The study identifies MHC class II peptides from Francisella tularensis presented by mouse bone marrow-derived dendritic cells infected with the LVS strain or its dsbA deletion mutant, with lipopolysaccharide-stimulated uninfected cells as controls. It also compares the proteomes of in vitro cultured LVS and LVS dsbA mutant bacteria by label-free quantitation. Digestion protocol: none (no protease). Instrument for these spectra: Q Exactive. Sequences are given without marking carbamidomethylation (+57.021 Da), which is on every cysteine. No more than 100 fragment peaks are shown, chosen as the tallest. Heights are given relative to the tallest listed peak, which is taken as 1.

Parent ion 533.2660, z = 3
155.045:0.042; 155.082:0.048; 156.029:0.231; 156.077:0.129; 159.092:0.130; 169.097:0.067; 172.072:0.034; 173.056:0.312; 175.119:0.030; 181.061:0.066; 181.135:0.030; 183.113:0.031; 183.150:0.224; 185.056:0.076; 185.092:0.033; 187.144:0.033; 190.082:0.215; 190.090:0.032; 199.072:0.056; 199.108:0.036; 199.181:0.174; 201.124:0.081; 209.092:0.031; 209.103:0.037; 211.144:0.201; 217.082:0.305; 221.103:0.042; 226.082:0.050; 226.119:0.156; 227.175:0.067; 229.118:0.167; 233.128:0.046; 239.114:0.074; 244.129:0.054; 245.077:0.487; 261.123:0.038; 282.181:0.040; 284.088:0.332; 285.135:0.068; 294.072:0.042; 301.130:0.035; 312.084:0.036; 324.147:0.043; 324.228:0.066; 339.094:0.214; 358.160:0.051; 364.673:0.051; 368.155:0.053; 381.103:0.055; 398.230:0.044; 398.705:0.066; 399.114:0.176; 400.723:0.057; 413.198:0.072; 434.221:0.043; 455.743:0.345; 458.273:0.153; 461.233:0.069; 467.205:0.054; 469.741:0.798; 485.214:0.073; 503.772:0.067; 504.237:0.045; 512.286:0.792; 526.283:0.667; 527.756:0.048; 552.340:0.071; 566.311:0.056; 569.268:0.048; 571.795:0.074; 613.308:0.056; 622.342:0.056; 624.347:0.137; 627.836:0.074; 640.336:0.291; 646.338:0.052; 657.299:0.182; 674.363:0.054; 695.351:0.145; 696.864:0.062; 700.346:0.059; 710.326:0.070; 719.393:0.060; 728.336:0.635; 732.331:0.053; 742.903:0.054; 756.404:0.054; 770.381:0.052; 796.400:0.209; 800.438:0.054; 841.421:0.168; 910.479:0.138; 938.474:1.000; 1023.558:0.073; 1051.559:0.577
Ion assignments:
ion	m/z
y2-H2O	172.07
y2-NH3	173.06
y2	190.08
b2-H2O	226.12
b2	244.13
APL internal	282.18
PLI internal	324.23
IDE internal	358.16
b6^2	364.67
b7^2	413.20
b8^2	469.74
EFHA internal	485.21
b9^2	526.28
PLIID internal	552.34
b11^2	640.34
b5	657.30
a6	700.35
b6-H2O	710.33
b6	728.34
a8	910.48
b8	938.47
a9	1023.56
b9	1051.56
Proposed peptides:
1. DKEFHAPLIIDENG (near certain)
PTMs: none | Chemical formula: C71H108N18O24 | Calculated monoisotopic mass: 1596.7784 Da | Bonds covered: 8 of 13 | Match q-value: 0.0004 | Protein's organism: Mus musculus | Precursor neutral mass: 1596.776 Da | Order not fixed by the main ion series: D1-K2, E3-H5, I10-D11, N13-G14